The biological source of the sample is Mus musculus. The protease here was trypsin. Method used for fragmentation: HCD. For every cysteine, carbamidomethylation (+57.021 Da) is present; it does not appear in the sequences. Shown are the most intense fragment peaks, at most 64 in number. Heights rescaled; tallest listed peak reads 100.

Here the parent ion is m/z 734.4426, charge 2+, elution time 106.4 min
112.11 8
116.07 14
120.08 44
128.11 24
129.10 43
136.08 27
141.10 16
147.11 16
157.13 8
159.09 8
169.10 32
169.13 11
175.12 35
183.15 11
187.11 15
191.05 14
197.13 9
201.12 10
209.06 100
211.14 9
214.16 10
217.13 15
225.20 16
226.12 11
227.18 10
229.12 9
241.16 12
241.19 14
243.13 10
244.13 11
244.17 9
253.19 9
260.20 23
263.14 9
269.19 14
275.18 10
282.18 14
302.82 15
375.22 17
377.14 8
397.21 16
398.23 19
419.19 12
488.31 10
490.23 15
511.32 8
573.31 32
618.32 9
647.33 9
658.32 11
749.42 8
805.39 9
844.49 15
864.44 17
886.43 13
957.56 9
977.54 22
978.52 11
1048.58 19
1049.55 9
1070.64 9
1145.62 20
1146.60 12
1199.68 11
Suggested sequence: (ac)-LLELILLDQTVR
ID confidence: moderate
Observed mass: 1466.871 Da
Fragment annotation:
- 175.12: y1+
- 128.11: a1+
- 398.23: b3+
- 844.49: y7+
- 269.19: b2+
- 241.19: a2+
- 1199.68: y10+
- 618.32: y5+
- 957.56: y8+
- 1070.64: y9+
- 511.32: b4+